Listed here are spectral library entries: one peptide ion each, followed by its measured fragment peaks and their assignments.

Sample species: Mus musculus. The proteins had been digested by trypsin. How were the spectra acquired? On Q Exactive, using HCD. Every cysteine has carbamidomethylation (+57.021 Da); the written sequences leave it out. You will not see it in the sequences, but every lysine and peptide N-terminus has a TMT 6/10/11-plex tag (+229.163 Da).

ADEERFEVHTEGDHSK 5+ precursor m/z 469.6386
<peaks>
102.056	7 (immonium E)
110.072	100 (immonium H)
114.092	9
120.081	6 (immonium F)
142.087	5
144.102	17
156.077	3
158.118	62
170.118	7
172.134	3
175.120	5
184.134	6
186.076	8
188.128	61
200.128	4
202.144	4
203.103	5
206.139	4
230.171	27 (cleaved tag)
244.155	5
251.047	7
287.689	4
291.682	9 (y3-H2O++)
300.687	5 (y3++)
301.176	8
301.208	4 (b1)
319.187	5
319.224	4
347.218	7
368.520	4
374.523	5
375.250	13
376.276	22 (y1)
377.706	5 (y5-H2O++)
403.263	3
403.741	13
415.715	11 (b5++)
416.236	24 (b2)
431.774	5
432.273	10
438.894	5
442.227	4 (y6-H2O++)
444.935	5
450.281	5
460.284	7
460.780	13
463.309	35 (y2)
471.270	3
492.751	4 (y7-H2O++)
501.758	5 (y7++)
506.309	4
517.284	5 (a3)
539.773	19
545.279	11 (b3)
553.771	43 (b7++)
562.372	4
576.268	6
589.306	9
600.367	4 (y3)
603.305	11 (b8++)
637.406	5
657.837	3
671.836	6 (b9++)
750.450	11
</peaks>
Assignment confidence: firm, 99%

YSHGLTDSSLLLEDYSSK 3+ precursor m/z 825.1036
<peaks>
110.072	34 (immonium H)
120.081	9
136.076	10 (immonium Y)
171.113	5 (internal GL)
173.150	6
175.119	11
175.144	6
175.157	5
176.160	7
188.160	10
215.139	5 (internal LT)
230.171	100 (cleaved tag)
248.181	8
293.185	18
295.168	11
309.166	19 (b3++)
329.239	7
333.693	18
337.677	39 (b4++)
343.254	7
376.276	44 (y1)
377.239	13
380.221	12
390.714	23
391.216	35
394.219	18 (b5++)
428.307	5
433.297	5
435.738	20 (b6-H2O++)
444.743	11 (b6++)
447.758	6
463.308	26 (y2)
476.308	7
480.270	7 (b2)
493.252	9 (b7-H2O++)
496.260	5
496.760	6
502.257	55 (b7++)
504.770	17
505.271	28
529.323	16
536.768	11 (b8-H2O++)
545.771	9 (b8++)
550.341	31 (y3)
571.278	62
575.291	6
580.284	43 (b9-H2O++)
589.289	10 (b9++)
605.350	27
617.325	15 (b3)
636.826	22 (b10-H2O++)
643.355	14
666.375	5
674.348	11 (b4)
678.875	10
713.404	20 (y4)
718.435	10
787.431	11 (b5)
793.959	7
794.462	31
828.432	16 (y5)
870.489	23
957.474	11 (y6)
1070.555	6 (y7)
</peaks>
Assignment confidence: firm, 99%

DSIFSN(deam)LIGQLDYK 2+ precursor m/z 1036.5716
<peaks>
120.081	11 (immonium F)
136.076	8 (immonium Y)
158.092	1 (internal GQ-CO)
169.133	1
173.149	2
175.119	2
175.156	4
176.160	5
186.088	2 (internal GQ)
186.153	6
188.160	10
201.123	2 (internal SI)
230.170	64 (cleaved tag)
247.197	1
248.181	5
273.212	14
313.244	2
345.197	46 (b1)
350.135	2 (internal FSN(deam))
359.241	4
375.273	1
376.276	40 (y1)
381.214	2
385.219	1
404.234	23 (a2)
414.219	6 (b2-H2O)
430.287	1
432.229	64 (b2)
432.259	2
489.362	4
499.308	2
515.305	1
517.318	31 (a3)
527.303	5 (b3-H2O)
539.339	100 (y2)
545.313	29 (b3)
654.365	16 (y3)
664.385	9 (a4)
685.481	4
692.381	15 (b4)
751.424	2 (a5)
761.401	1 (b5-H2O)
767.449	10 (y4)
779.413	6 (b5)
804.447	2
822.454	3
864.423	1
876.430	6 (b6-H2O)
878.489	1 (y5-NH3)
879.491	1 (y5-NH3 M+1)
894.440	61 (b6)
918.492	2
935.497	1 (y6-NH3)
952.530	21 (y6)
979.525	2 (a7)
1007.523	21 (b7)
1028.560	2
1065.613	6 (y7)
1120.606	9 (b8)
1178.705	7 (y8)
1294.723	2
1381.764	2
1527.814	2 (y11)
1533.796	2 (b12)
</peaks>
Assignment confidence: firm, 99%